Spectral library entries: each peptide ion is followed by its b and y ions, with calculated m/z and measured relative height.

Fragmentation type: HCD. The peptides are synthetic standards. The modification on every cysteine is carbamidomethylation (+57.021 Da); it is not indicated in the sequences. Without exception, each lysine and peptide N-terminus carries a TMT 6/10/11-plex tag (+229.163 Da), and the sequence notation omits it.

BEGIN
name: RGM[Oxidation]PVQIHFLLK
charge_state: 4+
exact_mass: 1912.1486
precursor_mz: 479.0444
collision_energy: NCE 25
|No.|m/e|rel. int.|label|
|---:|---:|---:|---:|
|1|376.276|38|y1|
|2|388.888|100|b8+++|
|3|437.911|69|b9+++|
|4|457.758|23|b6++|
|5|475.606|38|b10+++|
|6|489.360|85|y2|
|7|513.301|8|b11+++|
|8|514.300|69|b7++|
|9|582.829|46|b8++|
|10|602.444|62|y3|
|11|749.512|38|y4|
END

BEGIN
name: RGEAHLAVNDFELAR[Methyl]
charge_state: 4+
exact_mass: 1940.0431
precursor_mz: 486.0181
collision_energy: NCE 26
|No.|m/e|rel. int.|label|
|---:|---:|---:|---:|
|1|187.132|1|y3++|
|2|189.135|8|y1|
|3|260.172|16|y2|
|4|260.815|1|b5+++|
|5|298.510|15|b6+++|
|6|322.190|28|b4++|
|7|325.187|6|y5++|
|8|355.212|8|b8+++|
|9|373.256|47|y3|
|10|390.719|48|b5++|
|11|393.226|12|b9+++|
|12|431.568|61|b10+++|
|13|439.722|1|y7++|
|14|447.261|35|b6++|
|15|480.591|1|b11+++|
|16|482.780|100|b7++|
|17|502.298|60|y4|
|18|523.605|2|b12+++|
|19|532.314|29|b8++|
|20|589.336|14|b9++|
|21|646.849|82|b10++|
|22|649.367|24|y5|
|23|720.383|9|b11++|
|24|764.394|15|y6|
|25|780.431|2|b5|
|26|784.905|4|b12++|
|27|878.437|15|y7|
|28|977.505|2|y8|
END

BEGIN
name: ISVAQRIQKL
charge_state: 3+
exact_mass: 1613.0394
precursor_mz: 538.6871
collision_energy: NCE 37
|No.|m/e|rel. int.|label|
|---:|---:|---:|---:|
|1|309.213|3|y3++|
|2|343.254|28|b1|
|3|430.286|23|b2|
|4|442.779|30|b6++|
|5|443.805|3|y5++|
|6|489.360|39|y2|
|7|499.321|5|b7++|
|8|507.835|2|y6++|
|9|529.355|49|b3|
|10|543.353|8|y7++|
|11|563.351|5|b8++|
|12|592.887|7|y8++|
|13|600.392|65|b4|
|14|617.418|55|y3|
|15|636.404|69|y9++|
|16|728.450|100|b5|
|17|997.636|2|b7|
|18|1271.800|2|y9|
END

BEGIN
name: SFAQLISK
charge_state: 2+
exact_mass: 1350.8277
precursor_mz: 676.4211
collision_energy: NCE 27
|No.|m/e|rel. int.|label|
|---:|---:|---:|---:|
|1|317.202|45|b1|
|2|376.276|64|y1|
|3|463.308|100|y2|
|4|464.271|36|b2|
|5|535.308|53|b3|
|6|576.392|77|y3|
|7|663.366|63|b4|
|8|689.476|51|y4|
|9|776.450|53|b5|
|10|817.534|29|y5|
|11|888.572|27|y6|
|12|889.534|51|b6|
|13|976.567|16|b7|
|14|1035.640|20|y7|
END

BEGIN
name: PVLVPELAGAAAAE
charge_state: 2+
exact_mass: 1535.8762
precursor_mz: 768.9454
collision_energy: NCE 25
|No.|m/e|rel. int.|label|
|---:|---:|---:|---:|
|1|148.060|11|y1|
|2|219.098|19|y2|
|3|290.135|15|y3|
|4|361.172|11|y4|
|5|489.230|7|y6|
|6|539.375|7|b3|
|7|560.267|4|y7|
|8|638.444|100|b4|
|9|864.539|15|b6|
|10|899.447|7|y10|
|11|977.623|15|b7|
|12|1048.660|19|b8|
|13|1105.682|7|b9|
|14|1176.719|15|b10|
|15|1247.756|7|b11|
END

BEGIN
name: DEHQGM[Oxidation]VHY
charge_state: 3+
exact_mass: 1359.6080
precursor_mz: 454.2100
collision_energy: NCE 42
|No.|m/e|rel. int.|label|
|---:|---:|---:|---:|
|1|182.081|8|y1|
|2|306.153|21|b3++|
|3|319.140|37|y2|
|4|345.197|83|b1|
|5|370.182|36|b4++|
|6|398.693|68|b5++|
|7|418.208|6|y3|
|8|472.211|7|b6++|
|9|474.240|100|b2|
|10|611.299|42|b3|
|11|622.265|1|y5|
|12|739.357|4|b4|
|13|796.379|5|b5|
END

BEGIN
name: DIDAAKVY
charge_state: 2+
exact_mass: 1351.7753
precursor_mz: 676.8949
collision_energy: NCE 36
|No.|m/e|rel. int.|label|
|---:|---:|---:|---:|
|1|182.081|2|y1|
|2|345.197|58|b1|
|3|458.281|16|b2|
|4|536.824|64|b6++|
|5|573.308|100|b3|
|6|586.358|35|b7++|
|7|638.407|23|y3|
|8|644.345|39|b4|
|9|709.445|17|y4|
|10|715.382|43|b5|
|11|780.482|58|y5|
|12|895.509|26|y6|
|13|1008.593|22|y7|
END

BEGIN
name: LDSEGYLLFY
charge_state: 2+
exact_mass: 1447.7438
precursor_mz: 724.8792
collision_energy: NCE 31
|No.|m/e|rel. int.|label|
|---:|---:|---:|---:|
|1|182.081|6|y1|
|2|329.150|19|y2|
|3|343.254|2|b1|
|4|458.281|4|b2|
|5|674.356|4|b4|
|6|731.377|32|b5|
|7|894.441|89|b6|
|8|1007.525|100|b7|
|9|1120.609|51|b8|
|10|1267.677|1|b9|
END

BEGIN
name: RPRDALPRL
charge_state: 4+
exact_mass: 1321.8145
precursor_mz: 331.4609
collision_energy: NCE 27
|No.|m/e|rel. int.|label|
|---:|---:|---:|---:|
|1|132.102|2|y1|
|2|193.132|4|y3++|
|3|193.639|6|b1++|
|4|213.813|4|b3+++|
|5|252.156|100|b4+++|
|6|275.835|16|b5+++|
|7|288.203|2|y2|
|8|313.529|9|b6+++|
|9|320.216|2|b3++|
|10|377.730|2|b4++|
|11|385.256|45|y3|
|12|413.248|6|b5++|
|13|469.283|6|y8++|
|14|469.790|7|b6++|
|15|498.340|3|y4|
|16|569.377|17|y5|
END

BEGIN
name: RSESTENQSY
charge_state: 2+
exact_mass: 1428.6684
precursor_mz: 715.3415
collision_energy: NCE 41
|No.|m/e|rel. int.|label|
|---:|---:|---:|---:|
|1|182.081|73|y1|
|2|269.113|23|y2|
|3|386.271|16|b1|
|4|395.716|14|b5++|
|5|460.238|80|b6++|
|6|517.259|99|b7++|
|7|581.289|49|b8++|
|8|602.346|20|b3|
|9|624.805|12|b9++|
|10|689.378|9|b4|
|11|790.426|16|b5|
|12|919.468|68|b6|
|13|1033.511|100|b7|
|14|1161.570|13|b8|
END

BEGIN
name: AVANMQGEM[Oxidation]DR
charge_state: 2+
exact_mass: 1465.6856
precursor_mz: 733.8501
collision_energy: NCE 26
|No.|m/e|rel. int.|label|
|---:|---:|---:|---:|
|1|175.119|100|y1|
|2|290.146|7|y2|
|3|301.207|56|b1|
|4|400.276|48|b2|
|5|437.181|28|y3|
|6|471.313|26|b3|
|7|585.356|23|b4|
|8|623.245|17|y5|
|9|716.396|27|b5|
|10|751.304|12|y6|
|11|844.455|32|b6|
|12|882.344|10|y7|
|13|901.476|8|b7|
|14|996.387|18|y8|
|15|1030.519|47|b8|
|16|1067.424|42|y9|
|17|1166.493|34|y10|
|18|1177.554|13|b9|
|19|1292.581|65|b10|
END